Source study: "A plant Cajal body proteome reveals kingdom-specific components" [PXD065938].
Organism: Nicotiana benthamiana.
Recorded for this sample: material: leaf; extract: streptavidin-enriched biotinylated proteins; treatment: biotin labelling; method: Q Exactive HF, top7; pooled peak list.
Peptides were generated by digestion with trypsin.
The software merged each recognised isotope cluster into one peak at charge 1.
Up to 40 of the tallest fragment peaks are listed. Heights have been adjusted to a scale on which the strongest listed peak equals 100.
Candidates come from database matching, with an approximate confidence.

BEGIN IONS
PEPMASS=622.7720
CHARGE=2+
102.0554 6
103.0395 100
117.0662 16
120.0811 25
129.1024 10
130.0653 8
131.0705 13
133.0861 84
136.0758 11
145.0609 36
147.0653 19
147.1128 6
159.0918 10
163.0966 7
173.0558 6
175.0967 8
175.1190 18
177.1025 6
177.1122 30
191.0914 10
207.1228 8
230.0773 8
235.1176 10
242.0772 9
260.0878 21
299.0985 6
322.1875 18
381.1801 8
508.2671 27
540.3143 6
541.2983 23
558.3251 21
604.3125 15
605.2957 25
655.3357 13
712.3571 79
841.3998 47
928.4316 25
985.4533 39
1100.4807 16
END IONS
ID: SGN[+0.9840]GSEGFWFR [99%]
PTMs: deamidation on N3; Intensity explained: 50%; Measured neutral mass: 1243.529 Da
Fragment matches: y5 (712.3571), y6 (841.3998), y8 (985.4533), b2 (145.0609), y3 (508.2671), immonium F (120.0811), y7 (928.4316), b3 (260.0878), y1 (175.1190), y2 (322.1875), y9 (1100.4807), a2 (117.0662), y4 (655.3357), immonium W (159.0918), b3-18 (242.0772), GN[+0.9840]G internal (230.0773), immonium E (102.0554), GN[+0.9840] internal (173.0558), b4-18 (299.0985)